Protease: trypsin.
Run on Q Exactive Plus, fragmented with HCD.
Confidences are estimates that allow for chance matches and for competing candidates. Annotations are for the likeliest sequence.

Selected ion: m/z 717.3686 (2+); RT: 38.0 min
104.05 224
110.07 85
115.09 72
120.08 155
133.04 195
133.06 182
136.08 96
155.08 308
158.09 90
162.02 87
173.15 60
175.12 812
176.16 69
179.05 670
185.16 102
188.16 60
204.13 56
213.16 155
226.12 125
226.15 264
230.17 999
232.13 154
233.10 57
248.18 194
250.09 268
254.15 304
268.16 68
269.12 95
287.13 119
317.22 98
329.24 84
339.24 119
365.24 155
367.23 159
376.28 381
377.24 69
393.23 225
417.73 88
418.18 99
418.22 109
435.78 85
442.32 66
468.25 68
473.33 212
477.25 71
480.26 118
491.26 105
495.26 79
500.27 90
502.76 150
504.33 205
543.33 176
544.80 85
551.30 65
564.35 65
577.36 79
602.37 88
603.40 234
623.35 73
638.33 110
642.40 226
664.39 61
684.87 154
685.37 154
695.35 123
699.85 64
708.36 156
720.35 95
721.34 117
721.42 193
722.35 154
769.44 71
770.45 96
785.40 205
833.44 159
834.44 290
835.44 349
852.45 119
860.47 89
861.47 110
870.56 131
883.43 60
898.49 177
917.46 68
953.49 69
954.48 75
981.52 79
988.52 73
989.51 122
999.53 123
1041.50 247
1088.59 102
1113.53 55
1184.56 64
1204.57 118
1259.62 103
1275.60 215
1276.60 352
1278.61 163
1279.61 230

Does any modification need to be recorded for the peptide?
Yes, it carries a TMT 6/10/11-plex tag on the N-terminus.

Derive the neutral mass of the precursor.
That works out to 1432.723 Da: (m/z − 1.00728) × 2.

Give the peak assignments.
imm M (104.05), imm F (120.08), imm Y (136.08), y1-17 (158.09), y1 (175.12), whole tag (230.17), y2-17 (287.13), a1 (365.24), b1 (393.23), y3-17 (418.18), b2 (480.26), b3 (551.30), b4 (638.33), p-18^2 (708.36), b5 (785.40), y7 (883.43), b6 (898.49), y8 (954.48), b7-18 (981.52), b7 (999.53), y9 (1041.50), b9 (1259.62)

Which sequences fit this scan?
(+229.16)-YSASFLTMER
Probability: 99%

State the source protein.
HD domain-containing protein (DQK91_13800, A0A6P1ZEQ1), residues 116 to 125.

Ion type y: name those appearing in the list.
y1, y7, y8 and y9.

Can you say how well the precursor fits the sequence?
That is an error of +0.2 ppm, since the calculated m/z is 717.3684.

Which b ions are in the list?
b1, b2, b3, b4, b5, b6, b7 and b9.